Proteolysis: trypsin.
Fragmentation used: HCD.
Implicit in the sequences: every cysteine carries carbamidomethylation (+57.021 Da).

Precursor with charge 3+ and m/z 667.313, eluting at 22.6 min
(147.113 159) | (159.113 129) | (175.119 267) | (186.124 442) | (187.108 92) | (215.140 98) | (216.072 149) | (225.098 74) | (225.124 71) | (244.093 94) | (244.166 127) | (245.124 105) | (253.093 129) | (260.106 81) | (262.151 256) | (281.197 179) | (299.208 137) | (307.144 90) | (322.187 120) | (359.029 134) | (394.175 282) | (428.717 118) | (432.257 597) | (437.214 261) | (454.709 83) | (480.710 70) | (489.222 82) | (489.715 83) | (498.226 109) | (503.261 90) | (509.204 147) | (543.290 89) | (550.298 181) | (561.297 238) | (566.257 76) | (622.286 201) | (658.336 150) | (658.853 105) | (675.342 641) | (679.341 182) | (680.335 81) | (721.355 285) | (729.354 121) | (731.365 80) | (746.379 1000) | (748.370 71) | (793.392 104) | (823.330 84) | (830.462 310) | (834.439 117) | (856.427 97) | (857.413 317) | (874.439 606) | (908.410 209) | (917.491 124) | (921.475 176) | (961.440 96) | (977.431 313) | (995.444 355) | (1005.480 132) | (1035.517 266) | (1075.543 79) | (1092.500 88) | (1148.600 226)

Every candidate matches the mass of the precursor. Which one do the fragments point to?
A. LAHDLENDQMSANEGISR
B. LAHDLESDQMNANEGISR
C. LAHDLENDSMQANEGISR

C, peptide LAHDLENDSMQANEGISR. The matched b and y ions number 14 for A, 11 for B and 17 for C.

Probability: 0.99
Interpreted peaks: [(746.379, "y7"), (675.342, "y6"), (874.439, "y8"), (432.257, "y4"), (995.444, "b9"), (857.413, "y8-NH3"), (977.431, "b9-H2O"), (175.119, "y1"), (437.214, "b4"), (262.151, "y2"), (561.297, "y5"), (908.410, "b8"), (679.341, "b6"), (550.298, "b5"), (1005.480, "y9"), (253.093, "int. HD"), (729.354, "y7-NH3"), (322.187, "b3"), (428.717, "y8-H2O++"), (498.226, "b9++"), (245.124, "y2-NH3"), (856.427, "y8-H2O"), (244.093, "int. EN"), (543.290, "y5-H2O"), (1092.500, "y10"), (489.715, "b9-NH3++"), (454.709, "b8++"), (489.222, "b9-H2O++"), (260.106, "int. MQ"), (225.098, "int. HD-CO")]